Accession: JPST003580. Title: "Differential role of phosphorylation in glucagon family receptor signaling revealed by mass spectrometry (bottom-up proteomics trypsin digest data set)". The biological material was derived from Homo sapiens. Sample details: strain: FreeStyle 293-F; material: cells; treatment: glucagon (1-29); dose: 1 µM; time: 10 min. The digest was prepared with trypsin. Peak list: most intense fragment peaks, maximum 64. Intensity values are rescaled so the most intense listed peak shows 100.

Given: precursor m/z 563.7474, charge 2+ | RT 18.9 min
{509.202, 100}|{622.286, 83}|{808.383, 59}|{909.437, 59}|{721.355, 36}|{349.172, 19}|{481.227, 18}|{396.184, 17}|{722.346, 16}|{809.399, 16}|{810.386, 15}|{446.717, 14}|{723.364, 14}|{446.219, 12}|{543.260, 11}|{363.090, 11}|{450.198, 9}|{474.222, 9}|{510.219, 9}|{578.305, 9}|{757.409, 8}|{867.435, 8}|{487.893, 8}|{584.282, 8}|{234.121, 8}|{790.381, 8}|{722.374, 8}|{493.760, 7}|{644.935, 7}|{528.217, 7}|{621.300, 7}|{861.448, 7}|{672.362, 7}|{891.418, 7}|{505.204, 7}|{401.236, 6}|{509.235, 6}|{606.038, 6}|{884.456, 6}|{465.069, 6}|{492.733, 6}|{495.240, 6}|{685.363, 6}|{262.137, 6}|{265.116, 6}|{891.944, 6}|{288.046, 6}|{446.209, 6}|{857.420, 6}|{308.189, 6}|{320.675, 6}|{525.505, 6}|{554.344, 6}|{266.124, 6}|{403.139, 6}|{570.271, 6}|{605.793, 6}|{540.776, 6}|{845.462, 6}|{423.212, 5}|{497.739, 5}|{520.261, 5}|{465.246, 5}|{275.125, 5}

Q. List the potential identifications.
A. GC[Carbamidomethyl]TSVIC[Carbamidomethyl]SDK
Conf.: confident
Alternative assignments: none

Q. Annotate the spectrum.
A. 509.202 -> y4+, 622.286 -> y5+, 808.383 -> y7+, 909.437 -> y8+, 721.355 -> y6+, 349.172 -> y3+, 396.184 -> y7-NH3++, 446.219 -> y8-H2O++, 790.381 -> y7-H2O+, 891.418 -> y8-H2O+, 505.204 -> b5+, 401.236 -> int. TSVI, 262.137 -> y2+

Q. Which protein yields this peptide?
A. Sarcoplasmic/endoplasmic reticulum calcium ATPase 1 (ATP2A1, O14983), residues 343 to 352 (other genes whose proteins hold it: 2).

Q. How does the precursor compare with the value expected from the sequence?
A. Against the calculated m/z of 563.7470, the error is +0.7 ppm.

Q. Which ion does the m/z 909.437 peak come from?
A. m/z 909.437: y8+, the last 8 residues (TSVICSDK), charge 1+.

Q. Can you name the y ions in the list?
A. y2, y3, y4, y5, y6, y7 and y8.